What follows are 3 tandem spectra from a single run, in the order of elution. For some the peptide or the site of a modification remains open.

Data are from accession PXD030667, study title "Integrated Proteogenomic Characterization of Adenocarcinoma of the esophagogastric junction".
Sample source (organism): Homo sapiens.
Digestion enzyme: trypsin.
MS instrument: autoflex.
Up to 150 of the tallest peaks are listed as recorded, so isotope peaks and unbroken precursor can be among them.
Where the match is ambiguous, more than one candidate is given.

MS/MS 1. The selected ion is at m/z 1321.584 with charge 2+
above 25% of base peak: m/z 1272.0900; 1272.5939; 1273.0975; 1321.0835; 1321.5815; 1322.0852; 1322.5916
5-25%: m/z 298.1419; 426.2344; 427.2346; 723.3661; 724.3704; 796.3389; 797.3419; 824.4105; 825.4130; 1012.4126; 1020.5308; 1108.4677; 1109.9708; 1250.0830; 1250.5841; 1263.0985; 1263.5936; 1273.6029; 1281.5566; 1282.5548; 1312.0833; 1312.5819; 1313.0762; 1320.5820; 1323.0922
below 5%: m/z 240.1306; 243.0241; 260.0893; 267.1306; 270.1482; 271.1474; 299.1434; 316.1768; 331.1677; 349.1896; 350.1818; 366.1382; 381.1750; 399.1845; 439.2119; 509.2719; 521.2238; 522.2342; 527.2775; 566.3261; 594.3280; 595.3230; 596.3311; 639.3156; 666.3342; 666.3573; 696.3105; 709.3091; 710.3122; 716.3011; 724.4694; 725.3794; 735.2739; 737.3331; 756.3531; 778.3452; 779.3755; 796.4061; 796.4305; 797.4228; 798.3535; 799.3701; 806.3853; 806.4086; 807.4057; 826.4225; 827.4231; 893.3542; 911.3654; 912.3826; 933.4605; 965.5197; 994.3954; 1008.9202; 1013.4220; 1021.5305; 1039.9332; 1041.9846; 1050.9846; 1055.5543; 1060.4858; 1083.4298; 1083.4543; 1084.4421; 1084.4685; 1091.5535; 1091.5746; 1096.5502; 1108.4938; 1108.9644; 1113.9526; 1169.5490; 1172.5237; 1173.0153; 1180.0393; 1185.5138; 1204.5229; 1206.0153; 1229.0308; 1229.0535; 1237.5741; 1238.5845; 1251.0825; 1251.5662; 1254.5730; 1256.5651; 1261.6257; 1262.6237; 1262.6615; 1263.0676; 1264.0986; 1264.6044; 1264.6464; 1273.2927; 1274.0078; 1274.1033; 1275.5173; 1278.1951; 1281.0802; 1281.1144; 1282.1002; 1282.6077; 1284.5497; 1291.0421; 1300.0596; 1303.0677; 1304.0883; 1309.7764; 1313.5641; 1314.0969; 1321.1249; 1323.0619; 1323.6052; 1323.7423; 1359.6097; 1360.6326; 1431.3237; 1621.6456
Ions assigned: no assignments
Match: unknown

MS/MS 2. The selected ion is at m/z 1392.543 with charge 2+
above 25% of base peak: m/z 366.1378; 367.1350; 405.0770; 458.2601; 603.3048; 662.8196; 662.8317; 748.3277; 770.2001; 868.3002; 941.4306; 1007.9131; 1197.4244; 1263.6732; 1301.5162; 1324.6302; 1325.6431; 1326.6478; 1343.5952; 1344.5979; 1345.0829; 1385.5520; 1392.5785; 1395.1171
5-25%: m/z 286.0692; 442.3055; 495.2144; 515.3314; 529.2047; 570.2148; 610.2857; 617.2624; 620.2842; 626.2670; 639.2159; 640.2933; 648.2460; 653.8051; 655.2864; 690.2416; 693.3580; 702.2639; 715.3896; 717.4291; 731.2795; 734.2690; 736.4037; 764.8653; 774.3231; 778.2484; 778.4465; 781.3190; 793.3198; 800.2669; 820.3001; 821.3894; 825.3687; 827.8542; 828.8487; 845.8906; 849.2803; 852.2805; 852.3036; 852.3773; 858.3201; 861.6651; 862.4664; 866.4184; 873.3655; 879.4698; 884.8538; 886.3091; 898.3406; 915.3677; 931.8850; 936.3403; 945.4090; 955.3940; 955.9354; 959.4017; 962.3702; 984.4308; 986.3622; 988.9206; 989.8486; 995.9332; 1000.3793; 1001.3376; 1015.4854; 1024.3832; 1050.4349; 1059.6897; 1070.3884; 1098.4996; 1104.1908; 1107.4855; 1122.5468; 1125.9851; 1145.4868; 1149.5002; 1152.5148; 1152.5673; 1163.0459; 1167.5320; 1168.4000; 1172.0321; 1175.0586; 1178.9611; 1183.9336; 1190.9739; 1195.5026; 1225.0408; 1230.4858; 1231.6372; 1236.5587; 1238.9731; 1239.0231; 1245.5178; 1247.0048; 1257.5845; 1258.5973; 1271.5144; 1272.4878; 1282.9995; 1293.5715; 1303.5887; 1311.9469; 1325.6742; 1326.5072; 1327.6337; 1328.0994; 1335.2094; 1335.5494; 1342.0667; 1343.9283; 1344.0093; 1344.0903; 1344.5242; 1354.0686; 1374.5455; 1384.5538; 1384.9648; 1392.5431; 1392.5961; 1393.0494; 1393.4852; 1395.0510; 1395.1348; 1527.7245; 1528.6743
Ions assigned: no assignments
Match: no confident match

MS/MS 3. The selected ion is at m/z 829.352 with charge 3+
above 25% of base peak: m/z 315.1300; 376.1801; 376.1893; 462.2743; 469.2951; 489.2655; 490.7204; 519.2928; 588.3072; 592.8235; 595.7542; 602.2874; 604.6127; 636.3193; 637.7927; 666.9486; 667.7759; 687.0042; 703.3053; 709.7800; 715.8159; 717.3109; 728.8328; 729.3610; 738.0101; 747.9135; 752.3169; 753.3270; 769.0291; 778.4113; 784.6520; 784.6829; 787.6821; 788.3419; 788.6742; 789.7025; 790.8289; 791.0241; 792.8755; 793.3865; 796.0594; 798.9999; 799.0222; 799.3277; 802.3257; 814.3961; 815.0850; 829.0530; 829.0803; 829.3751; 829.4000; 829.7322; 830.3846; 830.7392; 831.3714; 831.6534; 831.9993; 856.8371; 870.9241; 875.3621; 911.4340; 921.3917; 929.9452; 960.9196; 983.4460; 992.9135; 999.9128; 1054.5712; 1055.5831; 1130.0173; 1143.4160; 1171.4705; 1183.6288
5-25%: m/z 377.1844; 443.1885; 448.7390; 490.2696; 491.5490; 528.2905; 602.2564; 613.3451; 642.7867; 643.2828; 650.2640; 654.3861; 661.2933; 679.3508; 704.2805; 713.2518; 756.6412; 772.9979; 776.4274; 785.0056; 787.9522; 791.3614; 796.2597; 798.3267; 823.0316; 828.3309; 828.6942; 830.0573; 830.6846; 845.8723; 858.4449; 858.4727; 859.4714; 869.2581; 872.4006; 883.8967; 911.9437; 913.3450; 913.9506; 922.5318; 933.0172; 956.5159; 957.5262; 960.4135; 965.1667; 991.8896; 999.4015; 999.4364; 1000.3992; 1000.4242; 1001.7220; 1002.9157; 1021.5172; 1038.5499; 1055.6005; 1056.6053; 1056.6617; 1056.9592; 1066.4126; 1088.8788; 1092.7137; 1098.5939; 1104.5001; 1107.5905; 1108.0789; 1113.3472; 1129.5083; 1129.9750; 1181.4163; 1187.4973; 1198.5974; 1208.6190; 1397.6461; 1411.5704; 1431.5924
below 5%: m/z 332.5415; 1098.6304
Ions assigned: no assignments
Match: unknown